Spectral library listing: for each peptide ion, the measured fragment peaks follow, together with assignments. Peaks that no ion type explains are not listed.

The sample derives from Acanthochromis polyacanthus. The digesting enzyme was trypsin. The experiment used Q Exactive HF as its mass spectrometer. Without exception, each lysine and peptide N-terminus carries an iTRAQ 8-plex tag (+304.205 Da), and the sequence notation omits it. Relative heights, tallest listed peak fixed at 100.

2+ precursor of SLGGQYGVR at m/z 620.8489
101.071 -> 6 = Imm-Q
112.087 -> 12 = Imm-R-17
136.076 -> 10 = Imm-Y
158.093 -> 19 = y(1)-17
175.119 -> 100 = y(1)
305.210 -> 21 = tag ion
392.242 -> 19 = b(1)
505.329 -> 7 = b(2)
736.372 -> 19 = y(7)
747.426 -> 9 = b(5)
849.459 -> 19 = y(8)
967.512 -> 7 = b(7)
Reliability: 99%

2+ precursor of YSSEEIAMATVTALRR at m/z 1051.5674
112.087 -> 7 = Imm-R-17
157.109 -> 3 = y(1)-18
158.092 -> 4 = y(1)-17
175.119 -> 100 = y(1)
305.210 -> 11 = tag ion
440.279 -> 13 = a(1)
468.274 -> 37 = b(1)
537.296 -> 6 = b(2)-18
555.308 -> 9 = b(2)
616.391 -> 3 = y(5)
624.328 -> 3 = b(3)-18
642.333 -> 5 = b(3)
743.389 -> 3 = a(4)
771.382 -> 13 = b(4)
816.506 -> 3 = y(7)
872.425 -> 4 = a(5)
887.537 -> 3 = y(8)
900.424 -> 24 = b(5)
1001.552 -> 4 = y(9)-17
1013.508 -> 12 = b(6)
1018.576 -> 3 = y(9)
1042.559 -> 12 = p-18^2
1043.054 -> 26 = p-17^2
1072.593 -> 5 = y(10)-17
1084.549 -> 11 = b(7)
1089.622 -> 6 = y(10)
1185.675 -> 3 = y(11)-17
1202.709 -> 7 = y(11)
1215.588 -> 5 = b(8)
1286.619 -> 5 = b(9)
1331.753 -> 4 = y(12)
1460.762 -> 4 = y(13)
1617.839 -> 6 = y(15)-17
1634.851 -> 5 = y(15)
1928.024 -> 9 = b(15)
Reliability: 99%

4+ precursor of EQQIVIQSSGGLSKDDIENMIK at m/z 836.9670
101.071 -> 15 = Imm-Q
102.055 -> 7 = Imm-E
305.210 -> 29 = tag ion
434.252 -> 21 = b(1)
451.316 -> 100 = y(1)
562.314 -> 17 = b(2)
564.400 -> 32 = y(2)
690.369 -> 73 = b(3)
695.439 -> 7 = y(3)
775.456 -> 7 = a(4)
803.453 -> 69 = b(4)
809.486 -> 11 = y(4)
902.523 -> 69 = b(5)
938.528 -> 8 = y(5)
1015.607 -> 26 = b(6)
1101.586 -> 6 = y(15)^2
1143.654 -> 6 = b(7)
Reliability: 99%

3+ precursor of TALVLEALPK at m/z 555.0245
102.055 -> 27 = Imm-E
173.092 -> 2 = int EA-28
185.164 -> 2 = int LV-28
201.088 -> 5 = int EA
213.160 -> 5 = int LV
215.140 -> 2 = int LE-28
243.134 -> 26 = int LE
274.687 -> 4 = y(2)^2
314.171 -> 6 = int LEA
406.259 -> 9 = b(1)
451.316 -> 33 = y(1)
459.286 -> 3 = b(2)-18
477.296 -> 21 = b(2)
548.369 -> 100 = y(2)
562.384 -> 5 = a(3)
590.380 -> 53 = b(3)
661.448 -> 9 = y(3)
689.447 -> 75 = b(4)
732.483 -> 2 = y(4)
802.533 -> 26 = b(5)
931.582 -> 21 = b(6)
1002.604 -> 17 = b(7)
Reliability: 99%

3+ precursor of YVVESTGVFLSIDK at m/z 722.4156
102.055 -> 12 = Imm-E
136.076 -> 53 = Imm-Y
305.210 -> 38 = tag ion
451.316 -> 100 = y(1)
468.275 -> 23 = b(1)
566.342 -> 46 = y(2)
666.410 -> 19 = b(3)
679.420 -> 15 = y(3)
766.461 -> 39 = y(4)
795.452 -> 15 = b(4)
879.531 -> 12 = y(5)
965.520 -> 6 = b(6)-18
1022.535 -> 6 = b(7)-18
1040.549 -> 36 = b(7)
1139.616 -> 50 = b(8)
Reliability: 99%